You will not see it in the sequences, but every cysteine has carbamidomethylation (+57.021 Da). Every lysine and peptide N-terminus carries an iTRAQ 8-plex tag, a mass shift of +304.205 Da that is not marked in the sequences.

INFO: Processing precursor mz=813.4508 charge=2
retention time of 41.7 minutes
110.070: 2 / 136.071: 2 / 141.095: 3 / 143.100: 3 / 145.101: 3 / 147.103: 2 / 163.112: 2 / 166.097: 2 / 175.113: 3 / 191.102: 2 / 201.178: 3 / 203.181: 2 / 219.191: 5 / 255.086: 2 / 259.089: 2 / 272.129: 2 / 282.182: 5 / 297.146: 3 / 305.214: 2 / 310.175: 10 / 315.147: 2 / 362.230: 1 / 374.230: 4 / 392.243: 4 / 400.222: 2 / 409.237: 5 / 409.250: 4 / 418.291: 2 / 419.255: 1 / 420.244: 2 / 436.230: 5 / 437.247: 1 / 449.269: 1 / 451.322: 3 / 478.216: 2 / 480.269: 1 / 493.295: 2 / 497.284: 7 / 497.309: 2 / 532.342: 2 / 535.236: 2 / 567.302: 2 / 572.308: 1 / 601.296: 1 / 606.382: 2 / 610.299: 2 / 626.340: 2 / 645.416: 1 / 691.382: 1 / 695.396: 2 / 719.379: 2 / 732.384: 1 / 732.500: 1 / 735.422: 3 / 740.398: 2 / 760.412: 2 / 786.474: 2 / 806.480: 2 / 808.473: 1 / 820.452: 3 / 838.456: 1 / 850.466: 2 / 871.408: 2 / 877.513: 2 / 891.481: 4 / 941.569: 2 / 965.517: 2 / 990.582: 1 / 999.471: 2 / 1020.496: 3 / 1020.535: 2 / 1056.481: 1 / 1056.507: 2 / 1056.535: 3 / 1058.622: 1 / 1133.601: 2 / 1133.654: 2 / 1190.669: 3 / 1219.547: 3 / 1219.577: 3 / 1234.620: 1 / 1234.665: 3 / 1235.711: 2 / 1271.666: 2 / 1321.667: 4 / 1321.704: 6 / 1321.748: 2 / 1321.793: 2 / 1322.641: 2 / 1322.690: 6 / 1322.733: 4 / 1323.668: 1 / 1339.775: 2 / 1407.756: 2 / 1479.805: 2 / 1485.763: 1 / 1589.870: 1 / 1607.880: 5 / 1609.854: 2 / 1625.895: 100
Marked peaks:
y3 +FNR: 436.230
y8: 891.481
y9 +E: 1020.496
y10 +L: 1133.601
y10^2: 567.302
y11 +T: 1234.665
b1 +S: 392.243
b2 +T: 493.295
b3 +L: 606.382
b4 +E: 735.422
b7 +AAI: 990.582
b9 +AE: 1190.669
parent: 1625.895
tag ion: 305.214
Putative peptide: STLEAAIAEFNR - 90%
Molecular formula: C64[13C]7H116N19[15N]O23
Theoretical neutral mass: 1624.8727 Da
Error: +8.8 ppm
Neutral mass: 1624.887 Da

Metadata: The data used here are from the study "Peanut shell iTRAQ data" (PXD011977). Sample from Arachis hypogaea. The sample: run type: fraction series; material: shell; extract: high-pH reversed-phase peptide fraction; itraq channels: mixed treatment conditions. Enzyme used for proteolysis: trypsin. Which instrument? TripleTOF 5600.